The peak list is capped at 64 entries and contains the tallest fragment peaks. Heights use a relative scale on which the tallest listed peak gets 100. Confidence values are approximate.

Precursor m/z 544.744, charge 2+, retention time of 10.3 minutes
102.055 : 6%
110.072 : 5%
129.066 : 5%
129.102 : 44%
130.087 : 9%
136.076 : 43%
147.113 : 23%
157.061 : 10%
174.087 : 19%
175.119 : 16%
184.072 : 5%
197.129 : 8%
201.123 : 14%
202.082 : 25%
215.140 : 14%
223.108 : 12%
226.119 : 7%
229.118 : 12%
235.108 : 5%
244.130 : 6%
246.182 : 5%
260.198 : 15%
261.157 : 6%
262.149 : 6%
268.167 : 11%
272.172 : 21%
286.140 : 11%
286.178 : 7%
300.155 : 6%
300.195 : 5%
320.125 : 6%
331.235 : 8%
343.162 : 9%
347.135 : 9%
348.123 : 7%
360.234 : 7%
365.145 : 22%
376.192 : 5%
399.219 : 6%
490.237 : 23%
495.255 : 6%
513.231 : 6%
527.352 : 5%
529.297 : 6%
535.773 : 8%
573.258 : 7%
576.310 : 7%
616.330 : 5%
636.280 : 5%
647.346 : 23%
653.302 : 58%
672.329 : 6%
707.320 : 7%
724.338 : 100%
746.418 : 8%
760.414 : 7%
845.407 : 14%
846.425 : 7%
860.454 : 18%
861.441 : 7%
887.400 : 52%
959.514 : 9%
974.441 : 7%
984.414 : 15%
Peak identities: 175.119 [y1 +R] | 262.149 [y2 +S] | 376.192 [y3 +N] | 490.237 [y4 +N] | 653.302 [y5 +Y] | 724.338 [y6 +A] | 887.400 [y7 +Y] | 974.441 [y8 +S] | 202.082 [b2 +NS] | 365.145 [b3 +Y] | 636.280 [y5-NH3] | 184.072 [b2-H2O] | 347.135 [b3-H2O] | 348.123 [b3-NH3] | 174.087 [a2] | 235.108 [int(YA)] | 136.076 [Y immonium]
Shortlist: {"NSYAYNNSR": "99%"}
Cleavages seen: 8 of 8; From protein: Prolyl-tRNA synthetase (Celly_2306, F0RGD5)

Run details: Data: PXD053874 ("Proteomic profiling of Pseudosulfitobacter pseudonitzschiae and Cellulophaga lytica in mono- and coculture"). Species listed for the study: Cellulophaga lytica and Pseudosulfitobacter pseudonitzschiae. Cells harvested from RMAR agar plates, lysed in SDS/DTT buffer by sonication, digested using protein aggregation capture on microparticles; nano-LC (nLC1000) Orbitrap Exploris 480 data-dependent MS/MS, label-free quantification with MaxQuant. The sample: material: cells from agar colonies; medium: RMAR agar (1.2% agar). The peptides come from proteins digested with trypsin. The spectra come from Orbitrap Exploris 480, and fragmentation was by HCD.